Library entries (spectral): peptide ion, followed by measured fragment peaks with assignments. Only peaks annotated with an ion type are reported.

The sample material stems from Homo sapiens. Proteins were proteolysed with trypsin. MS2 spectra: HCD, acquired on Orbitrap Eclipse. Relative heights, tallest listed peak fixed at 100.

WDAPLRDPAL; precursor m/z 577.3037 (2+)
[86.10:13] immonium L/I
[159.09:49] immonium W
[169.10:9] int(AP)
[213.09:6] int(DP)
[274.12:10] a2
[302.11:45] b2
[373.15:8] b3
[391.23:19] y7++
[419.20:9] b7-NH3++
[438.28:6] int(APLR)
[482.28:11] int(PLRD)
[553.31:15] y5-H2O
[571.32:8] y5
[684.41:17] y6
[781.46:100] y7
[836.42:6] b7-H2O
[837.39:9] b7-NH3
[852.50:56] y8
[967.52:30] y9
Match probability: 0.99

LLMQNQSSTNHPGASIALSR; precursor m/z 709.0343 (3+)
[127.09:6] int(PG-CO)
[155.08:7] int(PG)
[199.18:29] a2
[226.12:7] int(PGA)
[227.18:27] b2
[260.11:12] int(MQ)
[375.23:5] y3
[436.25:9] y9++
[446.27:8] y4
[655.84:15] y13++
[699.36:28] y14++
[754.88:22] y15-NH3++
[774.45:13] y8
[811.91:21] y16-NH3++
[820.41:41] y16++
[867.41:13] b17-NH3++
[871.50:100] y9
[875.43:12] y17-H2O++
[875.93:37] b17++
[884.45:18] y17++
[941.45:10] y18-NH3++
[949.96:37] y18++
[1008.56:12] y10
Match probability: 0.99